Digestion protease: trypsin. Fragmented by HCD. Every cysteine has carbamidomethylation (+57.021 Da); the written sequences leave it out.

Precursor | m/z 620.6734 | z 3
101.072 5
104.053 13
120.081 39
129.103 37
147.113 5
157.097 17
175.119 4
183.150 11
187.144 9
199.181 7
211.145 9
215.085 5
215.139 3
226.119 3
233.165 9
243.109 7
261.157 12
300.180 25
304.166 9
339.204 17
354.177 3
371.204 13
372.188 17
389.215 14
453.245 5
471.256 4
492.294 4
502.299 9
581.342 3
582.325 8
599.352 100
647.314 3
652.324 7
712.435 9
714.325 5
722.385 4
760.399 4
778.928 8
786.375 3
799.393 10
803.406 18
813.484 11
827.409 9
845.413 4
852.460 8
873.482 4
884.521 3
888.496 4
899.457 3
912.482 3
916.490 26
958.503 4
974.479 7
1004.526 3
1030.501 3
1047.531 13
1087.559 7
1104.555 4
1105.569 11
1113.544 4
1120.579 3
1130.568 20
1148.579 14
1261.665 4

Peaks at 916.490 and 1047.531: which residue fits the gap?
The gap equals 131.041 and corresponds to methionine (M), which has a residue mass of 131.040.

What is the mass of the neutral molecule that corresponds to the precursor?
1858.998 Da, calculated as (m/z − 1.00728) × 3.

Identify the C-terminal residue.
K = lysine.

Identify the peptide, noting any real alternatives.
[+43.0058]-LFLDRDLMTLPIQNK
Confidence in the match: 0.99

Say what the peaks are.
immonium Q at 101.07; immonium M at 104.05; immonium F at 120.08; a1 at 129.10; y1 at 147.11; b1 at 157.10; int(LP-CO) at 183.15; int(TL-CO) at 187.14; int(LP) at 211.15; int(TL) at 215.14; int(QN) at 243.11; y2 at 261.16; y5^2 at 300.18; b2 at 304.17; int(PIQ) at 339.20; y3-H2O at 371.20; y3-NH3 at 372.19; y3 at 389.22; int(PIQN) at 453.25; y4 at 502.30; y5-NH3 at 582.33; y5 at 599.35; y6 at 712.44; y12^2 at 722.39; y13^2 at 778.93; b6-NH3 at 786.38; b6 at 803.41; y7 at 813.48; y14^2 at 852.46; a7 at 888.50; b7-NH3 at 899.46; b7 at 916.49; b8-NH3 at 1030.50; b8 at 1047.53; a9 at 1120.58; b9-H2O at 1130.57; b9 at 1148.58; b10 at 1261.67